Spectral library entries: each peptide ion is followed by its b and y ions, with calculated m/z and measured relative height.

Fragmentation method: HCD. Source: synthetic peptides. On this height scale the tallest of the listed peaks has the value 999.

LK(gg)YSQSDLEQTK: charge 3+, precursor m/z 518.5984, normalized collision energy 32
147.113 (430) [y1+]
248.160 (380) [y2+]
356.229 (400) [b2+]
376.219 (320) [y3+]
411.211 (80) [b6++]
505.262 (889) [y4+]
519.293 (559) [b3+]
606.325 (250) [b4+]
618.346 (999) [y5+]
733.373 (859) [y6+]
734.383 (450) [b5+]
820.405 (859) [y7+]
936.442 (180) [b7+]

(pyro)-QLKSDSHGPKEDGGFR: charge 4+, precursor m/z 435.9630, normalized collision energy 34
175.119 (170) [y1+]
190.108 (30) [y3++]
218.619 (20) [y4++]
225.123 (30) [b2+]
322.187 (140) [y2+]
353.218 (30) [b3+]
367.181 (160) [y10+++]
379.209 (210) [y3+]
390.188 (130) [b7++]
396.191 (130) [y11+++]
397.532 (40) [b11+++]
404.701 (90) [y7++]
418.698 (120) [b8++]
434.534 (10) [y12+++]
436.230 (999) [y4+]
440.250 (100) [b4+]
453.227 (120) [y8++]
463.544 (60) [y13+++]
467.225 (50) [b9++]
481.738 (340) [y9++]
506.243 (20) [y14+++]
531.272 (90) [b10++]
550.268 (60) [y10++]
551.257 (450) [y5+]
555.277 (220) [b5+]
593.784 (40) [y11++]
595.794 (40) [b11++]
642.309 (100) [b6+]
651.297 (20) [y12++]
680.300 (280) [y6+]
694.813 (60) [y13++]
710.329 (20) [b14++]
779.368 (30) [b7+]
808.395 (120) [y7+]
836.390 (70) [b8+]
905.448 (30) [y8+]
962.469 (30) [y9+]

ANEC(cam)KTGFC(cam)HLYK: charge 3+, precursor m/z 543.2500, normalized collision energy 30
147.113 (829) [y1+]
280.663 (110) [y4++]
310.176 (999) [y2+]
360.679 (130) [y5++]
423.260 (430) [y3+]
434.213 (160) [y6++]
462.723 (400) [y7++]
513.247 (659) [y8++]
560.319 (450) [y4+]
577.295 (160) [y9++]
603.255 (220) [b5+]
657.310 (480) [y10++]
659.787 (80) [b11++]
704.303 (50) [b6+]
720.350 (719) [y5+]
721.831 (160) [y11++]
761.325 (110) [b7+]
778.853 (310) [y12++]
867.418 (270) [y6+]
924.440 (909) [y7+]
1025.487 (979) [y8+]
1068.424 (50) [b9+]

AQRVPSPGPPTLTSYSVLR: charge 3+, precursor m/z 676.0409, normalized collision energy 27
175.119 (30) [y1+]
200.103 (20) [b2+]
288.203 (20) [y2+]
320.182 (30) [b6++]
356.204 (50) [b3+]
368.709 (40) [b7++]
387.271 (20) [y3+]
397.219 (170) [b8++]
413.227 (20) [y7++]
445.746 (320) [b9++]
455.272 (160) [b4+]
474.303 (70) [y4+]
494.272 (90) [b10++]
544.796 (110) [b11++]
552.325 (20) [b5+]
568.819 (50) [y10++]
601.338 (100) [b12++]
617.346 (999) [y11++]
637.367 (140) [y5+]
639.357 (440) [b6+]
645.856 (20) [y12++]
651.862 (70) [b13++]
694.383 (350) [y13++]
695.378 (130) [b14++]
724.399 (230) [y6+]
737.899 (10) [y14++]
786.425 (60) [y15++]
793.432 (849) [b8+]
825.446 (410) [y7+]
890.484 (20) [b9+]
914.010 (50) [y17++]
938.531 (120) [y8+]
1039.578 (100) [y9+]
1088.585 (20) [b11+]
1136.631 (460) [y10+]
1233.684 (40) [y11+]
1290.705 (40) [y12+]

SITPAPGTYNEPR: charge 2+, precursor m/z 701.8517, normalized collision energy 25
201.123 (210) [b2+]
272.172 (70) [y2+]
302.171 (220) [b3+]
399.224 (10) [b4+]
467.225 (669) [y8++]
470.261 (60) [b5+]
502.743 (90) [y9++]
551.270 (999) [y10++]
601.794 (779) [y11++]
678.321 (20) [y5+]
779.368 (10) [y6+]
836.390 (30) [y7+]
933.442 (559) [y8+]
1004.480 (60) [y9+]
1101.532 (529) [y10+]
1202.580 (70) [y11+]

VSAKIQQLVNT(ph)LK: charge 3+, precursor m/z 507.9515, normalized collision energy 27
147.113 (100) [y1+]
187.108 (150) [b2+]
258.145 (20) [b3+]
260.197 (50) [y2+]
378.224 (70) [b7++]
434.766 (20) [b8++]
555.254 (70) [y4+]
627.382 (20) [b6+]
632.855 (100) [y10++]
654.322 (220) [y5+]
668.373 (509) [y11++]
711.889 (999) [y12++]
755.441 (140) [b7+]
767.406 (140) [y6+]
868.525 (50) [b8+]
895.465 (30) [y7+]
1023.523 (30) [y8+]
1136.608 (50) [y9+]

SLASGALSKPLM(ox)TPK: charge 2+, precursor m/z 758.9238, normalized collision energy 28
147.113 (30) [y1+]
201.123 (490) [b2+]
244.166 (609) [y2+]
272.160 (270) [b3+]
345.213 (200) [y3+]
359.193 (100) [b4+]
416.214 (120) [b5+]
459.260 (120) [y8++]
487.251 (340) [b6+]
492.249 (50) [y4+]
513.303 (10) [b11++]
515.802 (70) [y9++]
551.320 (130) [y10++]
579.831 (260) [y11++]
600.335 (200) [b7+]
605.333 (40) [y5+]
623.347 (719) [y12++]
637.345 (10) [b13++]
658.866 (999) [y13++]
685.871 (20) [b14++]
687.367 (140) [b8+]
702.385 (969) [y6+]
715.408 (80) [y14++]
815.462 (100) [b9+]
830.480 (310) [y7+]
917.512 (729) [y8+]
1025.599 (30) [b11+]
1030.597 (400) [y9+]
1101.634 (110) [y10+]
1158.655 (200) [y11+]
1172.634 (60) [b12+]
1245.687 (210) [y12+]
1273.682 (170) [b13+]
1316.724 (130) [y13+]

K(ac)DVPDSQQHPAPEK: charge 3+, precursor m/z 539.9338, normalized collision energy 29
147.113 (50) [y1+]
187.108 (20) [y3++]
286.140 (330) [b2+]
339.682 (20) [y6++]
373.208 (150) [y3+]
385.208 (260) [b3+]
444.245 (20) [y4+]
511.257 (120) [y9++]
539.252 (20) [b9++]
541.298 (170) [y5+]
568.770 (50) [y10++]
597.288 (10) [b5+]
617.297 (999) [y11++]
623.297 (20) [b11++]
666.831 (250) [y12++]
678.357 (30) [y6+]
724.344 (80) [y13++]
736.344 (10) [b13++]
806.416 (20) [y7+]
1021.506 (30) [y9+]
1136.533 (30) [y10+]
1233.586 (20) [y11+]

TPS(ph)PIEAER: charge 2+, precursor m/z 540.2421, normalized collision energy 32
175.119 (180) [y1+]
199.108 (430) [b2+]
304.162 (40) [y2+]
357.693 (340) [y6++]
366.106 (100) [b3+]
375.199 (190) [y3+]
489.718 (509) [y8++]
504.241 (490) [y4+]
617.325 (210) [y5+]
714.378 (999) [y6+]
881.376 (110) [y7+]

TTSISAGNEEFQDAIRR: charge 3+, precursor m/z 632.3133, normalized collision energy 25
203.103 (220) [b2+]
290.135 (40) [b3+]
403.219 (10) [b4+]
515.341 (20) [y4+]
639.315 (20) [y10++]
667.826 (200) [y11++]
703.345 (200) [y12++]
746.861 (889) [y13++]
803.403 (220) [y14++]
846.919 (999) [y15++]
897.442 (30) [y16++]

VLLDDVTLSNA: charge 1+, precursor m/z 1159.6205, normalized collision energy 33
204.098 (99) [y2+]
213.160 (333) [b2+]
291.130 (148) [y3+]
326.244 (197) [b3+]
404.214 (160) [y4+]
441.271 (173) [b4+]
556.298 (999) [b5+]
655.366 (148) [b6+]
756.414 (629) [b7+]
869.498 (136) [b8+]